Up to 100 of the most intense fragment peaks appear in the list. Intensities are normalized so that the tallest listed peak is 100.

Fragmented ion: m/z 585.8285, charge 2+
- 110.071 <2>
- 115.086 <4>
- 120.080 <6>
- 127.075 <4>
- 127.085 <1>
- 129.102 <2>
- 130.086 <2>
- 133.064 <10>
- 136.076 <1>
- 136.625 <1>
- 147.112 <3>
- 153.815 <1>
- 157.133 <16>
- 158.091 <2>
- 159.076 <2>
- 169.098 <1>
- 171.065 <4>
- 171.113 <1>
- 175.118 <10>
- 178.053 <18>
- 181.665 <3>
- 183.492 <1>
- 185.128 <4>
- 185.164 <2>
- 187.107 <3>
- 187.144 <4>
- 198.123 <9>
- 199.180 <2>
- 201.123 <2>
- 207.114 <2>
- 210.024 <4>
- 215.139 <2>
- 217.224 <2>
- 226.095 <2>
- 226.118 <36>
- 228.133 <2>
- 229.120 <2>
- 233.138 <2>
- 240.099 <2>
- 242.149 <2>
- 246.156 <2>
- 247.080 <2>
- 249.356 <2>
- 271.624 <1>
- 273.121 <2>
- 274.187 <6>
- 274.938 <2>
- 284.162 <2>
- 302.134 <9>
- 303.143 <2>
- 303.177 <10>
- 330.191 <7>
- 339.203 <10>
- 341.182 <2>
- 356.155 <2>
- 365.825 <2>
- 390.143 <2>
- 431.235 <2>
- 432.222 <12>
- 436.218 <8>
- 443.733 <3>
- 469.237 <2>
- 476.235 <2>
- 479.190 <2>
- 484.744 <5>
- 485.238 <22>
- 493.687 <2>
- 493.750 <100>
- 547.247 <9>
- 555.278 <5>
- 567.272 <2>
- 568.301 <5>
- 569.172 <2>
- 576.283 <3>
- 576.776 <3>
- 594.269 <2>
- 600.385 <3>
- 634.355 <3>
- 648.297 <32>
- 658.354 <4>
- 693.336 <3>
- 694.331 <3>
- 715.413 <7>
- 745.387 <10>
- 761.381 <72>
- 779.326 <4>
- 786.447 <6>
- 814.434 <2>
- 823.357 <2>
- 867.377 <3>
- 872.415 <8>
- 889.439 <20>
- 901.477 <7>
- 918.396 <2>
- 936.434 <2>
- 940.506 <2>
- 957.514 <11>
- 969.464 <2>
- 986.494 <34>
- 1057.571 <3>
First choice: IGVGVSTAPDVR (prob. 0.90)
PTMs: none | Calculated mass: 1169.6404 Da | Error: +1.7 ppm | Cleavages seen: 7 of 11 | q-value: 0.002 | From protein: Uncharacterized protein Rv0628c (Rv0628c, P9WKS7) | Species: Mycobacterium tuberculosis
Peak annotations: 745.387 y7; 175.118 y1; 901.477 y9; 274.187 y2; 658.354 y6; 1057.571 y11; 158.091 y1-NH3; 171.113 b2
Likely co-fragmented peptide: ALPQLTDEQR, charge 2, m/z 585.81; its peaks: 185.128 b2; 303.177 y2; 432.222 y3; 547.247 y4; 648.297 y5; 761.381 y6; 889.439 y7; 986.494 y8

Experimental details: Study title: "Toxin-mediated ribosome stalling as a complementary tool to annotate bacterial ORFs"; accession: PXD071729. The material is from Mycobacterium tuberculosis H37Rv. Proteins were cut into peptides with trypsin. Which instrument? Orbitrap Eclipse.